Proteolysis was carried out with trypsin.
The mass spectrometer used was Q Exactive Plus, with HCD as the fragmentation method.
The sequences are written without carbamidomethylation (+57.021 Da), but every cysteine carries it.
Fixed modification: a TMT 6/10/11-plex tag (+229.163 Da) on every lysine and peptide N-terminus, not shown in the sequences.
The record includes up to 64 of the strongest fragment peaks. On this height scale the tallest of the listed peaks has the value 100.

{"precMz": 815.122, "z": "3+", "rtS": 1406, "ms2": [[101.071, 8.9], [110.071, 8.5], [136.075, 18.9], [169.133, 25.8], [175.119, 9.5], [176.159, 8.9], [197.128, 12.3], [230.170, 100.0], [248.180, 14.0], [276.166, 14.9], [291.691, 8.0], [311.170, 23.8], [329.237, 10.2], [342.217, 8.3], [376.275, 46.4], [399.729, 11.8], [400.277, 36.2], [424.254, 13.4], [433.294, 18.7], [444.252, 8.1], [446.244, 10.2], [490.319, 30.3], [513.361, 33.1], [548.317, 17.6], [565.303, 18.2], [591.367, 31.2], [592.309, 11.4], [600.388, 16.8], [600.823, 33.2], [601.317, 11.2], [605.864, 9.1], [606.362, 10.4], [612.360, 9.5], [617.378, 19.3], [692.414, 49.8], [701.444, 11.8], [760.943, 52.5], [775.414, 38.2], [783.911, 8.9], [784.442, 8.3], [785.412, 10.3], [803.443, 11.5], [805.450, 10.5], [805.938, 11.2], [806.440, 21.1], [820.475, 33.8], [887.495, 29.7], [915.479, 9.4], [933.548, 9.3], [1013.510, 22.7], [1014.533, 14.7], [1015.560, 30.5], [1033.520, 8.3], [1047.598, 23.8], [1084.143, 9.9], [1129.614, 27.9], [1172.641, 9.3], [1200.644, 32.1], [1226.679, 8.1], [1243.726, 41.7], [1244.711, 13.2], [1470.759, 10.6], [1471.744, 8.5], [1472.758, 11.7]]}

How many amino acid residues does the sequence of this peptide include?
The peptide has 19 residues.

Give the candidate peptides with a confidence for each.
AVLSTDAQNAPVNLQTTNK
Reliability: 0.99

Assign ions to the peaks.
  376.275 y1
  490.319 y2
  591.367 y3
  692.414 y4
  820.475 y5
  933.548 y6
  1047.598 y7
  1243.726 y9
  400.277 b2
  513.361 b3
  600.388 b4
  701.444 b5
  887.495 b7
  1015.560 b8
  1129.614 b9
  1200.644 b10
  803.443 y5-NH3
  1226.679 y9-NH3
  805.450 y13-H2O++
  805.938 y13-NH3++
  1172.641 a10
  169.133 internal-PV-CO
  197.128 internal-PV
  311.170 internal-PVN
  424.254 internal-PVNL
  101.071 immonium Q
  230.170 tag ion
  806.440 y13-NH3++ iso1